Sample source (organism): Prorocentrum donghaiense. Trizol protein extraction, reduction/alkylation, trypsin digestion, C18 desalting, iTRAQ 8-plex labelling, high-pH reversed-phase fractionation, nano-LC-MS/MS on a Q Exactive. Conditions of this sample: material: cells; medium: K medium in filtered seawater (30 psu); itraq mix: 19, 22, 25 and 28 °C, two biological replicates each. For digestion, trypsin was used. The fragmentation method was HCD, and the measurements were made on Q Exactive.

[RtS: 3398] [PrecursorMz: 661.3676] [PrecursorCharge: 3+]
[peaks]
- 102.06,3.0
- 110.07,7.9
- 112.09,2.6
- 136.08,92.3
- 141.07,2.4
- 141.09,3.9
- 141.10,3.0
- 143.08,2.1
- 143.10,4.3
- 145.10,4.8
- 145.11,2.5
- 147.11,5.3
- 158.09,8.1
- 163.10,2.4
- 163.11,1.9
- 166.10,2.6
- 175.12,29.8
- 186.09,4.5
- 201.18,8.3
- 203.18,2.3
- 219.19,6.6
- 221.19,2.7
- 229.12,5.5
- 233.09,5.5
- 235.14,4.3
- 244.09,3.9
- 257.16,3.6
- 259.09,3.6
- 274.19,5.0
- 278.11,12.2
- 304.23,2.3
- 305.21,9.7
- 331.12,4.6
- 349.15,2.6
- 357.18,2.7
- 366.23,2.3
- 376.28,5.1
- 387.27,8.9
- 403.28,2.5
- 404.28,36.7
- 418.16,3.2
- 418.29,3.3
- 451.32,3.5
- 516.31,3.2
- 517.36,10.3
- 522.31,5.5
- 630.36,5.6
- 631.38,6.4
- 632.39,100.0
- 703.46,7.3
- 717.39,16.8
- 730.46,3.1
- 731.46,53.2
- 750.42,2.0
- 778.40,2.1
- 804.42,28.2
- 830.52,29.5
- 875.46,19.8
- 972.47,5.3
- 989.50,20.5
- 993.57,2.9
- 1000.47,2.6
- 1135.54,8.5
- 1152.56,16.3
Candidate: [iTRAQ8plex]-VLDVVYNASSNELVR
Confidence: secure
Also possible: none
Modified residues: an iTRAQ 8-plex tag on the N-terminus | Error: +1.1 ppm | Cleavages seen: 14 of 14 | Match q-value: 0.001 | Observed mass: 1981.081 Da
Peak labels:
175.12,y1
274.19,y2
387.27,y3
516.31,y4
630.36,y5
717.39,y6
804.42,y7
875.46,y8
989.50,y9
1152.56,y10
404.28,b1
517.36,b2
632.39,b3
731.46,b4
830.52,b5
158.09,y1-17
257.16,y2-17
972.47,y9-17
1135.54,y10-17
376.28,a1
703.46,a4
186.09,NA internal
229.12,LD internal
244.09,NE internal
278.11,YN internal
331.12,SNE internal
349.15,YNA internal
357.18,NEL internal
418.16,SSNE internal
102.06,immonium E
112.09,immonium R-17
136.08,immonium Y